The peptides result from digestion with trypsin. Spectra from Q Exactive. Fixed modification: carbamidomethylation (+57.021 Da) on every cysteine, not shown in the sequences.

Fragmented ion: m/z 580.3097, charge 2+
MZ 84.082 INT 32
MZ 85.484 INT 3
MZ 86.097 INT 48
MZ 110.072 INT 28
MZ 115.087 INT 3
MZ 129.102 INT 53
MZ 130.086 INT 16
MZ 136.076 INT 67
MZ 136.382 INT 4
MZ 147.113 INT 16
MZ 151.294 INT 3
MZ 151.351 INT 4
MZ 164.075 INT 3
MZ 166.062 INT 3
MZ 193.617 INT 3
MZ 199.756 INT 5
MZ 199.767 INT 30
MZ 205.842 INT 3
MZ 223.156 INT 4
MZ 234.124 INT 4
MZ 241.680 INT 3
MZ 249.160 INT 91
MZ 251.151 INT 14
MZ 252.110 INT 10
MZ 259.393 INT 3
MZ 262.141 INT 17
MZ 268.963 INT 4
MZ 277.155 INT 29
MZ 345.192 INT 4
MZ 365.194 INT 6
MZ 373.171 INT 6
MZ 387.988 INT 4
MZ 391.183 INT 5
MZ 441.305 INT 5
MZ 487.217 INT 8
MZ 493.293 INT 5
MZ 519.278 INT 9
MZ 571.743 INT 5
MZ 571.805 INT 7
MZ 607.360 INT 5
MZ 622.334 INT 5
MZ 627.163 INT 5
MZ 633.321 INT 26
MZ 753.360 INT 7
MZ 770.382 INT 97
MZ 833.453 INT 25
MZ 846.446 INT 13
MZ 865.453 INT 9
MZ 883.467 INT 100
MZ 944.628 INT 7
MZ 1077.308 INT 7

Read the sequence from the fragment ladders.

Converting the precursor at m/z 580.3097 (2+) to neutral mass gives 1158.605 Da.

For the y series, read from the C-terminus and start from water plus a proton (19.018):
y1 147.113: +128.095 = K
y2 262.141: +115.028 = D
y3 391.183: +129.042 = E
y4 519.278: +128.095 = K
y5 633.321: +114.043 = N
y6 770.382: +137.061 = H
y7 883.467: +113.085 = L/I
Step from the final y ion to the whole peptide (MH+): 276.15 = tentatively L/I + Y, order unknown

Reading, N- to C-terminus: [276.15 Da]LHNKEDK (unresolved stretches are given as masses). Mass does not tell L from I, so L stands for either.

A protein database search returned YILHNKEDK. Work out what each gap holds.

276.15: YI, 276.147 by calculation
Calculated mass 1158.603 Da; observed 1158.605 Da.

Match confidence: very high, 99%
Peak annotations: {"imm. K-NH3": 84.082, "imm. L/I": 86.097, "imm. H": 110.072, "y1-H2O": 129.102, "y1-NH3": 130.086, "imm. Y": 136.076, "y1": 147.113, "int LH-CO": 223.156, "a2": 249.160, "int LH": 251.151, "int HN": 252.110, "y2": 262.141, "b2": 277.155, "int LHN": 365.194, "y3-H2O": 373.171, "y3": 391.183, "int NKED": 487.217, "int LHNK": 493.293, "y4": 519.278, "y5": 633.321, "y6-NH3": 753.360, "y6": 770.382, "y7-H2O": 865.453, "y7": 883.467}